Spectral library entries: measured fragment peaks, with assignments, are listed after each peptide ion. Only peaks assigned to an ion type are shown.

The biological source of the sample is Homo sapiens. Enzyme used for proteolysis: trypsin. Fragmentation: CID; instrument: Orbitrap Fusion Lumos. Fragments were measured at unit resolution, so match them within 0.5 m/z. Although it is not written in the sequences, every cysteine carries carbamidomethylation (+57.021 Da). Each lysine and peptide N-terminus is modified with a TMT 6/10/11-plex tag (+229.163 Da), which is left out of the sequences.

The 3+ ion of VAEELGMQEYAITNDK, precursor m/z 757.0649
376.4/167[y1] 480.3/48[b7++]
491.4/225[y2] 588.4/81[y3-NH3]
605.4/360[y3] 608.9/476[b9++]
658.5/47[b4] 681.5/62[b10-H2O++]
688.5/57[y4-H2O] 689.4/131[y4-NH3]
690.4/682[b10++] 706.5/606[y4]
707.4/91[y4 iso1] 726.0/999[b11++]
771.6/64[b5] 782.5/432[b12++]
802.5/68[y5-NH3] 819.6/220[y5]
824.1/168[b13-H2O++] 828.6/79[b6]
833.1/472[b13++] 890.5/145[y6]
947.4/92[b15++] 959.6/130[b7]
1087.7/64[b8] 1216.7/122[b9]
1450.8/86[b11]
Chance of being right: 99%